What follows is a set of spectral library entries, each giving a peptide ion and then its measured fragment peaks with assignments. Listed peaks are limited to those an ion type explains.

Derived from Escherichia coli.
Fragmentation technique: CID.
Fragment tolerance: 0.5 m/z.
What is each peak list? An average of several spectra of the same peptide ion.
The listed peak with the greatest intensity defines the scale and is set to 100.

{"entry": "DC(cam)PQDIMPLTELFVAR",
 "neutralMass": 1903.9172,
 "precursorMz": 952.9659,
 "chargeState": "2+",
 "masses": [345.00, 492.30, 523.30, 598.20, 701.20, 729.20, 730.20, 734.50, 815.60, 835.40, 842.30, 860.30, 861.30, 895.50, 931.50, 1045.50, 1046.60, 1171.60, 1176.60, 1177.60, 1289.70, 1290.80, 1404.70, 1405.70, 1413.50, 1414.40, 1629.80, 1630.90, 1659.60, 1730.80],
 "heights": [2, 4, 3, 5, 3, 32, 9, 3, 100, 3, 8, 33, 9, 5, 4, 78, 36, 2, 70, 38, 9, 4, 5, 4, 3, 2, 3, 1, 4, 3],
 "annotation": ["a3", "y4", "y9++", "b5-H2O", "a6", "b6", "b6 13C", "y6", "y14++", "y7", "b7-H2O", "b7", "b7 13C", "y15++", "y8-NH3", "y9", "y9 13C", "b10", "y10", "y10 13C", "y11", "y11 13C", "y12", "y12 13C", "b12", "b12 13C", "y14", "y14 13C", "b14", "b15"]}
Confidence: 99%

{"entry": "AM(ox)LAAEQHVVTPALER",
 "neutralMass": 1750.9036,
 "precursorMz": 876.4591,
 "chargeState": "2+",
 "masses": [585.30, 586.40, 686.40, 687.40, 785.40, 786.50, 832.40, 840.40, 967.30, 968.30, 1021.60, 1022.60, 1066.40, 1067.40, 1132.60, 1133.60, 1149.60, 1167.50, 1168.50, 1278.70, 1279.70, 1349.70, 1350.70],
 "heights": [100, 25, 98, 27, 94, 36, 67, 14, 43, 30, 54, 29, 48, 23, 11, 7, 46, 27, 13, 16, 11, 14, 9],
 "annotation": ["y5", "y5 13C", "y6", "y6 13C", "y7", "y7 13C", "y15-H2O++ or y15-NH3++", "a8", "b9", "b9 13C", "y9", "y9 13C", "b10", "b10 13C", "y10-NH3", "y10-NH3 13C", "y10", "b11", "b11 13C", "y11", "y11 13C", "y12", "y12 13C"]}
Confidence: 99%

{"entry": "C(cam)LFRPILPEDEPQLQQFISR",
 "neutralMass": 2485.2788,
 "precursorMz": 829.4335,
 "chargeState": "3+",
 "masses": [262.20, 375.30, 522.30, 523.40, 559.10, 577.30, 650.50, 651.50, 681.20, 686.00, 778.50, 779.40, 785.10, 787.50, 794.10, 798.70, 891.60, 892.60, 900.60, 901.60, 919.40, 983.40, 1033.70, 1056.80, 1099.70, 1113.40, 1116.70, 1117.80, 1126.60, 1156.70, 1370.70, 1371.60],
 "heights": [8, 9, 15, 4, 100, 6, 22, 5, 17, 36, 20, 11, 16, 16, 63, 14, 10, 6, 47, 26, 29, 21, 7, 26, 9, 62, 27, 20, 5, 16, 31, 21],
 "annotation": ["y2", "y3", "y4", "y4 13C", "y9++", "b4", "y5", "y5 13C", "y11++", "b11++", "y6", "y6 13C", "y13-H2O++", "b6", "y13++", "b13++", "y7", "y7 13C", "b7", "b7 13C", "b15++", "b16++", "y17++", "b17++", "y9-NH3", "b18++", "y9", "y9 13C", "b9", "b19++", "b11", "b11 13C"]}
Confidence: 99%